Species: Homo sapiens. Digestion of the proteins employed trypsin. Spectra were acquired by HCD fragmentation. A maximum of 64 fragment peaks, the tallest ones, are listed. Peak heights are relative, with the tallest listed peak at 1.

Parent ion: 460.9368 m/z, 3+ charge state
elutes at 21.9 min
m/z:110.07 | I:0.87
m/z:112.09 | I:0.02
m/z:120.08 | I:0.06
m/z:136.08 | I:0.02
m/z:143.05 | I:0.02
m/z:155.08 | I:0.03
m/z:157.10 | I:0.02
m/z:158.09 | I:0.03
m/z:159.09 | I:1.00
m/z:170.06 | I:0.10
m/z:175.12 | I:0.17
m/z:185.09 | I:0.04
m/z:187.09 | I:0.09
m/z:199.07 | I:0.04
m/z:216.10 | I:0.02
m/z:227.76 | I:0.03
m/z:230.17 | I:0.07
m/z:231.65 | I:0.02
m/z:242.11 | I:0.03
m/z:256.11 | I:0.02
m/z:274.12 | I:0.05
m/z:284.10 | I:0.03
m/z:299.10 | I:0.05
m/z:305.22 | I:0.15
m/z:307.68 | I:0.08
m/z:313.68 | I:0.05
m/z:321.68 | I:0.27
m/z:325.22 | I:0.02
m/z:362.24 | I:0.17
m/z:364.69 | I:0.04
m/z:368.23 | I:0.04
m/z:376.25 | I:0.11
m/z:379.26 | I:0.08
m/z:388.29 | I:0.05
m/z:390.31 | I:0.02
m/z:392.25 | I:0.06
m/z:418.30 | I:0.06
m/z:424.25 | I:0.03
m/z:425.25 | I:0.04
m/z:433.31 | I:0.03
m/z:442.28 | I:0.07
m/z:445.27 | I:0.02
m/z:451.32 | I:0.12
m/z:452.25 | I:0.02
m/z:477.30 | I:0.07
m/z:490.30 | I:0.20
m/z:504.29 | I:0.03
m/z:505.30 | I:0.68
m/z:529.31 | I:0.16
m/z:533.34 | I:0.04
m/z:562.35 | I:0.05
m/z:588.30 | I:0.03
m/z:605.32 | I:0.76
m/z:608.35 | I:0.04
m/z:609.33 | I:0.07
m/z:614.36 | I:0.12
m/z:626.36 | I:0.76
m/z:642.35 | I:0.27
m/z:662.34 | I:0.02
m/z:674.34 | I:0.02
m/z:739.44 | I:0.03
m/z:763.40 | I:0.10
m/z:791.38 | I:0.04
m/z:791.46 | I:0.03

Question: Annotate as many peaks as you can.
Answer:
175.12	y1 +R
442.28	y4 +GPL
529.31	y5 +S
626.36	y6 +P
313.68	y6^2
739.44	y7 +I
376.25	b1 +[+304.2071]-A
505.30	b2 +E
642.35	b3 +H
321.68	b3^2
158.09	y1-NH3
368.23	y3-NH3
425.25	y4-NH3
608.35	y6-H2O
609.33	y6-NH3
477.30	a2
614.36	a3
155.08	int. GP
157.10	int. PS-CO
185.09	int. PS
242.11	int. PSG
452.25	int. PSGPL
110.07	imm. H
112.09	imm. R-NH3
305.22	intact tag

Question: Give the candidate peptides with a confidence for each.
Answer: [+304.2071]-AEHIPSGPLR (very high)

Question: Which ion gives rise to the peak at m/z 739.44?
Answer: Ion: y7. m/z: 739.44. Corresponds to the last 7 residues (IPSGPLR), charge 1+.

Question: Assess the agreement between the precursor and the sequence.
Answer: Calculation gives m/z 460.9355, hence an error of +2.9 ppm.

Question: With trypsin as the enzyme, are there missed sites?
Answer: None were missed.

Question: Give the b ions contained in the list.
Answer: b1, b2 and b3.